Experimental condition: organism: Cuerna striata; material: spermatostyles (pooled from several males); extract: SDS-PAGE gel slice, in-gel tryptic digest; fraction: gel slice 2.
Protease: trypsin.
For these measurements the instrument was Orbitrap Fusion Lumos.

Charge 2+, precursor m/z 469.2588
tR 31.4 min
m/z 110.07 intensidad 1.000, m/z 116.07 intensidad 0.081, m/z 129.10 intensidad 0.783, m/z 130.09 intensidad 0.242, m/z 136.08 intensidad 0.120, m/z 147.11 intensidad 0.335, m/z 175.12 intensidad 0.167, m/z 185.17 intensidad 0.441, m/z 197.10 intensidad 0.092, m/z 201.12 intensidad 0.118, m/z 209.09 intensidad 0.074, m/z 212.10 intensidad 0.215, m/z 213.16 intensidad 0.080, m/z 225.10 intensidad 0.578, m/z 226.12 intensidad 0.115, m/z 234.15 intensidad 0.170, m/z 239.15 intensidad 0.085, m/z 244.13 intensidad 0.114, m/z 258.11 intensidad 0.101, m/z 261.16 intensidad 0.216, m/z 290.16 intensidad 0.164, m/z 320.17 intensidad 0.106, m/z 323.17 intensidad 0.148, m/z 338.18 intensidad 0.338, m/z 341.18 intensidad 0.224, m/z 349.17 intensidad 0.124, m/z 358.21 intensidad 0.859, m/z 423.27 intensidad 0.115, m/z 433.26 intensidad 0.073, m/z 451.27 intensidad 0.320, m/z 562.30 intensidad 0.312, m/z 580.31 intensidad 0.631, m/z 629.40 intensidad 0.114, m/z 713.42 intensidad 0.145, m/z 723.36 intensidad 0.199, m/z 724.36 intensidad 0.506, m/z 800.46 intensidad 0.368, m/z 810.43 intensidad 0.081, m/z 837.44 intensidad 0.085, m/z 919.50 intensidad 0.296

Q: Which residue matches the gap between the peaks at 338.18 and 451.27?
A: Peak-to-peak difference 113.09; matches leucine or isoleucine (L/I), residue mass 113.08.

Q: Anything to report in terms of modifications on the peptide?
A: No, there is none to report.

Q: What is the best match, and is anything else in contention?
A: HSLIEPNK (almost certain)

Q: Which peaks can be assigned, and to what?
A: 147.11 y1, 261.16 y2, 358.21 y3, 244.13 y4++, 713.42 y6, 800.46 y7, 225.10 b2, 338.18 b3, 451.27 b4, 580.31 b5, 129.10 y1-H2O, 130.09 y1-NH3, 341.18 y3-NH3, 320.17 b3-H2O, 433.26 b4-H2O, 562.30 b5-H2O, 197.10 a2, 423.27 a4, 201.12 internal SL, 212.10 internal PN, 110.07 H immonium

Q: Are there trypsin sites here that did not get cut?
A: Zero.